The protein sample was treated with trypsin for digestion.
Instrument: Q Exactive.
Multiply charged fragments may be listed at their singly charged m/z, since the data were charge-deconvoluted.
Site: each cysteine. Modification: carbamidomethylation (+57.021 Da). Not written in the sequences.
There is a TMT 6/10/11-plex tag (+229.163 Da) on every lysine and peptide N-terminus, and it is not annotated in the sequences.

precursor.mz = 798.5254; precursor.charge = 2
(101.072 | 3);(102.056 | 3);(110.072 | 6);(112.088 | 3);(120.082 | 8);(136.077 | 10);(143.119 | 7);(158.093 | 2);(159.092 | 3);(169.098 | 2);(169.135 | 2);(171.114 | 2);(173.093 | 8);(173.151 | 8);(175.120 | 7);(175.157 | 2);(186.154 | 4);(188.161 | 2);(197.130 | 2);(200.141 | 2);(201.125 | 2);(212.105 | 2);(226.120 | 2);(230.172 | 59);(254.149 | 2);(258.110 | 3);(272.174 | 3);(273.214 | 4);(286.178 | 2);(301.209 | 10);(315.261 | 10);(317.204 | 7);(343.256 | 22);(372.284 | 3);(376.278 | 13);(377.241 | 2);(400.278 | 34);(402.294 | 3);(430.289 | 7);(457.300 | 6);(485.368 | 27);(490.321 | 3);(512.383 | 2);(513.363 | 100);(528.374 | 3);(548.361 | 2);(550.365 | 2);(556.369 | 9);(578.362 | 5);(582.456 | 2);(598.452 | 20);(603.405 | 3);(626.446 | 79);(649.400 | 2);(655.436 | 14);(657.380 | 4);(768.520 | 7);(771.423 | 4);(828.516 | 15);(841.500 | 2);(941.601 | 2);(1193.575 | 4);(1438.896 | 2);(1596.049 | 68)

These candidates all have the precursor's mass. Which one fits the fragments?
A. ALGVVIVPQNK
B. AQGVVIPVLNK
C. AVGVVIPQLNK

Answer C: AVGVVIPQLNK. Matched b and y ions stand at 3 for A, 4 for B and 11 for C.

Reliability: highly likely, 90%
Peak labels: [(101.072, "Q immonium"), (230.172, "intact tag"), (273.214, "a1"), (301.209, "b1"), (372.284, "a2"), (376.278, "y1"), (400.278, "b2"), (457.300, "b3"), (490.321, "y2"), (528.374, "a4"), (556.369, "b4"), (603.405, "y3"), (655.436, "b5"), (768.520, "b6"), (828.516, "y5"), (941.601, "y6")]